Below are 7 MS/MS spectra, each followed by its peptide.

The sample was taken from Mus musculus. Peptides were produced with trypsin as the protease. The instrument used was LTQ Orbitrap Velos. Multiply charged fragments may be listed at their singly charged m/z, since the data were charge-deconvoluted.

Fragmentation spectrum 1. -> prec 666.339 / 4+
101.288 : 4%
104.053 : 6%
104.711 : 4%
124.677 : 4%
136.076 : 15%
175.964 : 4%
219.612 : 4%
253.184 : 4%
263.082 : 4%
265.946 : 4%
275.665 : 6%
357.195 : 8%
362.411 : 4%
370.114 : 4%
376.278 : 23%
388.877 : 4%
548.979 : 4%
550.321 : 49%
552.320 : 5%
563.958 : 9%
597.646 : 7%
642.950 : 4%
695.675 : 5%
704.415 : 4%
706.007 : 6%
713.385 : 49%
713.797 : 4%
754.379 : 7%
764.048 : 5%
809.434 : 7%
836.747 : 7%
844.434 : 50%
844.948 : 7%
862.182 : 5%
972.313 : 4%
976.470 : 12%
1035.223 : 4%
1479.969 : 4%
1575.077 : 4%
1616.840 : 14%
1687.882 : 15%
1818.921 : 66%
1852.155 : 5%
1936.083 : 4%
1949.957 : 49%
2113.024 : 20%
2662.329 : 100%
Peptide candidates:
#1 [+229.1629]-RSENK[+229.1629]NEGQDAMMYC[+71.0371]K[+229.1629] (fairly confident)
Peak identities: imm M 104.05, imm Y 136.08, y2++ 275.67, y3++ 357.20, y1 376.28, y2 550.32, y3 713.39, y4 844.43, b10 1616.84, b11 1687.88, b12 1818.92, b13 1949.96, b14 2113.02, p 2662.33

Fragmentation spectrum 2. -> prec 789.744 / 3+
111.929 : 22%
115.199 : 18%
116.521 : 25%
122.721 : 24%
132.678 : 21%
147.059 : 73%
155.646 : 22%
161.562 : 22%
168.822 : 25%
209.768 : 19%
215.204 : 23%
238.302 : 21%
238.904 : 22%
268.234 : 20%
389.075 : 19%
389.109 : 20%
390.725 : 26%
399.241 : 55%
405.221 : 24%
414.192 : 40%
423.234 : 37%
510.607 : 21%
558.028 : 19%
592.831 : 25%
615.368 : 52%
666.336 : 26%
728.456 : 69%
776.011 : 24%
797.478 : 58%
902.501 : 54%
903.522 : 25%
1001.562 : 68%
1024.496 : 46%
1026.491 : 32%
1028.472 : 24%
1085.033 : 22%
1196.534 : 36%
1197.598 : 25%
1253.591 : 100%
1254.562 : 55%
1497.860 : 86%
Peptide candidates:
#1 [+229.1629]-GITNLC[+71.0371]VIGGDGSLTGADTFR (fairly confident)
Peak identities: y3-H2O 405.22, y3 423.23, b4 615.37, b5 728.46, b6 902.50, b7 1001.56, y10 1024.50, y12 1196.53, y13 1253.59

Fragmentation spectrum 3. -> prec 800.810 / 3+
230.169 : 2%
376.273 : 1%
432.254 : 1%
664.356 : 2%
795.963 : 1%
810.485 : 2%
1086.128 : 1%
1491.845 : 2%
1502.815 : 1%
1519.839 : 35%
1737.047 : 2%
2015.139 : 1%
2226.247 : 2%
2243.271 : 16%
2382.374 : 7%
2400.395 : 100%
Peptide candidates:
#1 [+229.1629]-RYDEIVK[+229.1629]EVSAYIK[+229.1629] (fairly confident)
Peak identities: cleaved tag 230.17, y1 376.27, b3 664.36, b9++ 795.96, y5 810.49, b8 1491.85, y11 1737.05, y13 2015.14, p 2400.40

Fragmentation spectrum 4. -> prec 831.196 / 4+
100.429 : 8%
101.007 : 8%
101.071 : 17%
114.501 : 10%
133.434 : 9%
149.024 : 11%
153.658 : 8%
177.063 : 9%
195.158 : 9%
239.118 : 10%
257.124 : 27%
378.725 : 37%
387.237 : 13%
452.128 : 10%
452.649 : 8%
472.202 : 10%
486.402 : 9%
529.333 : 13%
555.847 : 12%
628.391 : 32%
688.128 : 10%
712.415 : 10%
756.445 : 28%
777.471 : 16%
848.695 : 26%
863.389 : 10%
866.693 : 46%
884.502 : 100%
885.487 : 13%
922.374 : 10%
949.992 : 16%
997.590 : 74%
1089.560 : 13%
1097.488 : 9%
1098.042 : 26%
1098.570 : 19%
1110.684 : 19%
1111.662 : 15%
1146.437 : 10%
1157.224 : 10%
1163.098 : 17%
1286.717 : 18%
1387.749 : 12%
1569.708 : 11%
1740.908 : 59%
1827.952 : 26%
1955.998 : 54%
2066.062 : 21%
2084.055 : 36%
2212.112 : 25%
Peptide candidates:
#1 [+229.1629]-ADIVQQLLQQGASPNAATTSGYTPLHLAAR (fairly confident)
Peak identities: imm Q 101.07, internal QQ 257.12, b4 628.39, b5 756.45, y7 777.47, b6 884.50, y19++ 949.99, b7 997.59, y22-NH3++ 1098.04, b8 1110.68, y23++ 1163.10, y13 1387.75, y17 1740.91, y18 1827.95, y20 1956.00, y21-H2O 2066.06, y21 2084.06, y22 2212.11

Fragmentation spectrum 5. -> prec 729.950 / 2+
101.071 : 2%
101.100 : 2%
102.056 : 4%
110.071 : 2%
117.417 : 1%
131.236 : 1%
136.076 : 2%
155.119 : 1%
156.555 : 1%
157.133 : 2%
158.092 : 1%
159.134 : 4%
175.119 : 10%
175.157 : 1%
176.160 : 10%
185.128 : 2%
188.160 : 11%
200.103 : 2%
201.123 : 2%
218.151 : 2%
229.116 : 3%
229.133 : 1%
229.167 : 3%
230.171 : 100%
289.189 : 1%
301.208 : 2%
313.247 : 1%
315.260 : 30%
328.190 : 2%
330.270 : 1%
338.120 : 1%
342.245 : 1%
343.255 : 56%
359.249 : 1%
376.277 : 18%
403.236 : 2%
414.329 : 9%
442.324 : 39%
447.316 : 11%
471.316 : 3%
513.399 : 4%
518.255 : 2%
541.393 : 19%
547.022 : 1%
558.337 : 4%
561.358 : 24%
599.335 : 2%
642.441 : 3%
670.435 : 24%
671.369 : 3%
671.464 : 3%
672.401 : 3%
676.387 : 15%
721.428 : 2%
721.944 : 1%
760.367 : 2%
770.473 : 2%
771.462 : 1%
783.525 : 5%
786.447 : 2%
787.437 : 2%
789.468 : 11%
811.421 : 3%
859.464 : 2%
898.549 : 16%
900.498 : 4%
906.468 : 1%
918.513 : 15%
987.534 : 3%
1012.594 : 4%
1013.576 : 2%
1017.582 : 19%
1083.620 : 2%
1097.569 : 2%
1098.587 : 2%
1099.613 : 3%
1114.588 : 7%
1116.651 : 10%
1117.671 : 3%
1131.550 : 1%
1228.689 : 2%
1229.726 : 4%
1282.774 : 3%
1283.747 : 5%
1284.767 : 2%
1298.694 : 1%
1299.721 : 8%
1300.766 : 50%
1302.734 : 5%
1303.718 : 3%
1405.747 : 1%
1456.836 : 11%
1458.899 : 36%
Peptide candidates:
#1 [+229.1629]-LVVEIDNAK[+229.1629] (confident)
Peak identities: imm E 102.06, cleaved tag 230.17, a1 315.26, internal VVE 328.19, b1 343.26, y1-NH3 359.25, y1 376.28, a2 414.33, b2 442.32, y2 447.32, a3 513.40, b3 541.39, y3 561.36, a4 642.44, b4 670.44, y4 676.39, y5-H2O 771.46, b5 783.53, y5 789.47, b6 898.55, y6-H2O 900.50, y6 918.51, b7 1012.59, y7 1017.58, b8 1083.62, y8 1116.65, p 1458.90

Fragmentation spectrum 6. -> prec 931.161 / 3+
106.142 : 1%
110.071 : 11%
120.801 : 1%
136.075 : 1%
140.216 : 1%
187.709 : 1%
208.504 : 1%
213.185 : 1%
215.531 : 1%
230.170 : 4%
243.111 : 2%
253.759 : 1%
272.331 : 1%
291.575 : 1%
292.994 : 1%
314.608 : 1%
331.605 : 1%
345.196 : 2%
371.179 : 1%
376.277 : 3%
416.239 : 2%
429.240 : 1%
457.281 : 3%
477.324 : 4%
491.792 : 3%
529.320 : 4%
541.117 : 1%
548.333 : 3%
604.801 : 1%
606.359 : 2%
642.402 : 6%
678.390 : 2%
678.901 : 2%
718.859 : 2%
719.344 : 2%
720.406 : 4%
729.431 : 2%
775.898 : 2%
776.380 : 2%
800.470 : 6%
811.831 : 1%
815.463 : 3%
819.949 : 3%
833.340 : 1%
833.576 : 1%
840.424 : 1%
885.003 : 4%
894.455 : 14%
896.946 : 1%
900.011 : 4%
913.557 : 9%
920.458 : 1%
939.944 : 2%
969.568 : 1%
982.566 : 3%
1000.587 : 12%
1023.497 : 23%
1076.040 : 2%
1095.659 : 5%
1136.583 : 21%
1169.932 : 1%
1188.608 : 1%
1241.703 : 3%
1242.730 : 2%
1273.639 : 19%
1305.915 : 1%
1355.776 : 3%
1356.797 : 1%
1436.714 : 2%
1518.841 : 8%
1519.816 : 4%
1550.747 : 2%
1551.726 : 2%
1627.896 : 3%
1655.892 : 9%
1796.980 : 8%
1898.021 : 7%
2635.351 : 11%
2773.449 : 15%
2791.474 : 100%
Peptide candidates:
#1 [+229.1629]-DALLSALSIQNYHLEC[+71.0371]NETK[+229.1629] (confident)
Peak identities: imm H 110.07, imm Y 136.08, cleaved tag 230.17, internal QN 243.11, b1 345.20, y1 376.28, b2 416.24, y2 477.32, b3 529.32, y3 606.36, b4 642.40, y9++ 718.86, y4 720.41, b5 729.43, b6 800.47, b13-NH3++ 819.95, b14++ 885.00, y5 894.46, b7 913.56, b8-H2O 982.57, b8 1000.59, y6 1023.50, b9-H2O 1095.66, y7 1136.58, y18++ 1188.61, y8 1273.64, b11 1355.78, y9 1436.71, b12 1518.84, y10 1550.75, a13 1627.90, b13 1655.89, b15 1898.02, p 2791.47

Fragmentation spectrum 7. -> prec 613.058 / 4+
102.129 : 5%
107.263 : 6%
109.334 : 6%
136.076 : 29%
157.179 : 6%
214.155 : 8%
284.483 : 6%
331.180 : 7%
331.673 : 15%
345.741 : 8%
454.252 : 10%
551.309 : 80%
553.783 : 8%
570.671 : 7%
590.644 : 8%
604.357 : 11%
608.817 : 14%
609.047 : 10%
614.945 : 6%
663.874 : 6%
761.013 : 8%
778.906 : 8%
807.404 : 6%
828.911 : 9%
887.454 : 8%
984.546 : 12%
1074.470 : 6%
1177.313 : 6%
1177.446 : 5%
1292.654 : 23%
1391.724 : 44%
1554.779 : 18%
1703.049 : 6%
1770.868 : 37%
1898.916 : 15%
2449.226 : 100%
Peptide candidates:
#1 [+229.1629]-VSREEFEWVYTDQPHAAR (fairly confident)
Peak identities: imm Y 136.08, y6-NH3++ 331.67, y4 454.25, y5 551.31, b7++ 553.78, b8 1292.65, b9 1391.72, b10 1554.78, b12 1770.87, b13 1898.92, p 2449.23